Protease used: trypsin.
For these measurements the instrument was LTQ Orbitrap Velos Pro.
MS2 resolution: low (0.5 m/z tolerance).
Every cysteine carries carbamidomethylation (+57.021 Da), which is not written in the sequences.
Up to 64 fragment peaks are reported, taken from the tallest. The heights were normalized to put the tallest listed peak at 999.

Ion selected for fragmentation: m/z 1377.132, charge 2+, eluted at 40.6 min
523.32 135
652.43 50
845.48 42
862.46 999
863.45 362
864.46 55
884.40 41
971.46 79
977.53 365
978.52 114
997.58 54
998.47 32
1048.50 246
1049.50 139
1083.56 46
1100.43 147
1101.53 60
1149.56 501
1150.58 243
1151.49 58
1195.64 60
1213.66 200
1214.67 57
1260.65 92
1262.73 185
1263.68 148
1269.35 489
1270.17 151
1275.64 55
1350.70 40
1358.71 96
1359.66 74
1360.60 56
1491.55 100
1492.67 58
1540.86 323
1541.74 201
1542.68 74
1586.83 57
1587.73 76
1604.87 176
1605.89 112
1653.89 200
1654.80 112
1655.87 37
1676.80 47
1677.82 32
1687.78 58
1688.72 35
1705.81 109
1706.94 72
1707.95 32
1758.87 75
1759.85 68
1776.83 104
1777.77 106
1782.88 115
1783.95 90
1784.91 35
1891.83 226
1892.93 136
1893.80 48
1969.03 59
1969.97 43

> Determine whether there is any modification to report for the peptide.
No, none.

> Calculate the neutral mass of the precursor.
2752.249 Da, where the mass equals 2 times (m/z − 1.00728).

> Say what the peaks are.
523.32: y4; 652.43: y5 +E; 862.46: y7 +PI; 977.53: y8 +D; 1048.50: y9 +A; 1149.56: y10 +T; 1262.73: y11 +L; 1540.86: y13 +YD; 1653.89: y14 +L; 1782.88: y15 +E; 1969.03: y16 +W; 1269.35: y21^2; 971.46: b8; 1100.43: b9 +E; 1213.66: b10 +L; 1491.55: b12 +YD; 1604.87: b13 +L; 1705.81: b14 +T; 1776.83: b15 +A; 1891.83: b16 +D; 845.48: y7-17; 1083.56: b9-17; 1195.64: b10-18; 1358.71: b11-18; 1586.83: b13-18; 1587.73: b13-17; 1687.78: b14-18; 1758.87: b15-18; 863.45: y7 M+1; 978.52: y8 M+1; 1049.50: y9 M+1; 1101.53: b9 M+1; 1150.58: y10 M+1; 1214.67: b10 M+1; 1263.68: y11 M+1; 1492.67: b12 M+1; 1541.74: y13 M+1; 1605.89: b13 M+1; 1654.80: y14 M+1; 1706.94: b14 M+1; 1777.77: b15 M+1; 1783.95: y15 M+1; 1892.93: b16 M+1; 1969.97: y16 M+1

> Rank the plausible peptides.
TDPLDDQWELYDLTADPIEAYNR
Probability: 0.99

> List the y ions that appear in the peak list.
y4, y5, y7, y8, y9, y10, y11, y13, y14, y15, y16 and y21.